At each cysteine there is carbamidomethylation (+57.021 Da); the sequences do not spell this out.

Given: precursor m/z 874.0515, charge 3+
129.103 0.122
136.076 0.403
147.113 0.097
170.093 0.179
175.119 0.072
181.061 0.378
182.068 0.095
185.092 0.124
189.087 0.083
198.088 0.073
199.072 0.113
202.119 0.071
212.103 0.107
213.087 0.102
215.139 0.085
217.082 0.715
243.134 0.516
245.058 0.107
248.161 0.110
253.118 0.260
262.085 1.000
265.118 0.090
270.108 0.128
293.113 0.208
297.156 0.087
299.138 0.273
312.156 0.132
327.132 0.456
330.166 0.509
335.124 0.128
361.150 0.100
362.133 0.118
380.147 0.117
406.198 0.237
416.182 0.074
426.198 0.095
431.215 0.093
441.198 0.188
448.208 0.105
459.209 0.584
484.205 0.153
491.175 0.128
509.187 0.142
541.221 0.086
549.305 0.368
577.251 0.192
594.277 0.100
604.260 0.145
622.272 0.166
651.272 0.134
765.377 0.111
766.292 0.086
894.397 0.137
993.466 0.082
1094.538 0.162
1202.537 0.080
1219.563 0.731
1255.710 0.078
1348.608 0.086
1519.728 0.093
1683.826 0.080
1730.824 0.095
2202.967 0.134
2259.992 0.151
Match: NM[Oxidation]VGPGDVDEELEPEVKDECNTK
Posterior probability: 99%
Mods: oxidation on M2 | Formula: C106H170N28O45S2 | Monoisotopic mass: 2619.1316 Da | Error: +0.4 ppm | Share of listed intensity explained: 33%
Peak annotations: 262.085: b(2), 1219.563: y(10), 327.132: internal GPGD, 484.205: internal PGDVD, 2259.992: y(20), 894.397: y(7), 651.272: y(5), 2202.967: y(19), 270.108: internal PGD, 129.103: y(1)-18, 248.161: y(2), 245.058: b(2)-17, 212.103: internal GPG, 361.150: b(3), 147.113: y(1), 297.156: b(3)-64, 1348.608: y(11), 993.466: y(8), 1202.537: y(10)-17, 198.088: b(2)-64

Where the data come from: The study covers Spodoptera frugiperda and Trichoplusia ni. Sample conditions: strain: Sf21; material: cells; extract: tryptic peptides, high pH reversed-phase prefractionated; method: MaxQuant Andromeda peak list, HCD FTMS. Enzyme used for proteolysis: trypsin. Note that fragments of known charge are reported as if singly charged.